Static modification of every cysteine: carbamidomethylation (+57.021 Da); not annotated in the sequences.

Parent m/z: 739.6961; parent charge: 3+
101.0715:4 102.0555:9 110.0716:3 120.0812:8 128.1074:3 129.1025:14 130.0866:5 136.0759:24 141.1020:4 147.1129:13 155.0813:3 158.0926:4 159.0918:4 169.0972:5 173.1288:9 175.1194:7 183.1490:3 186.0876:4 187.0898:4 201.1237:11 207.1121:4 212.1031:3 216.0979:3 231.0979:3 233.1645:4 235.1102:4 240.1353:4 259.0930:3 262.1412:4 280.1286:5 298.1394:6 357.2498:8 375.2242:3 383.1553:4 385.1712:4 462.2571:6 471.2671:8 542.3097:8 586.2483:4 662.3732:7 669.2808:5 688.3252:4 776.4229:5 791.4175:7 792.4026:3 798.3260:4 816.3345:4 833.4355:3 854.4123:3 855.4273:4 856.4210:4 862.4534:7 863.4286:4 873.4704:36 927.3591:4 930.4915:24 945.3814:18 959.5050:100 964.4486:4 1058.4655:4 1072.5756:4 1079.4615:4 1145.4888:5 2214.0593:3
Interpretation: VTPGGSASETEELPAESISLDK
Conf.: fairly confident
Elemental formula: C93H153N23O39 | Monoisotopic mass: 2216.0696 Da | Precursor mass error: -1.4 ppm | Explained intensity: 44% | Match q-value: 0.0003 | Protein's organism: Trypanosoma brucei | Precursor neutral mass: 2216.066 Da
Peak labels:
102.0555  immonium E
129.1025  y1-H2O
130.0866  y1-NH3
147.1129  y1
173.1288  a2
201.1237  b2
212.1031  PGG internal
216.0979  GSA internal
262.1412  y2
280.1286  PAE-H2O internal
298.1394  PAE internal
375.2242  y3
385.1712  PAES internal
462.2571  y4
662.3732  y6
791.4175  y7
862.4534  y8
959.5050  y9
1145.4888  b12

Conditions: The sample analysed here came from Trypanosoma brucei. Sample conditions: material: cells; time: bloodstream form. The peptides come from proteins digested with trypsin. Which instrument? Q Exactive. Multiply charged fragments may be listed at their singly charged m/z, since the data were charge-deconvoluted.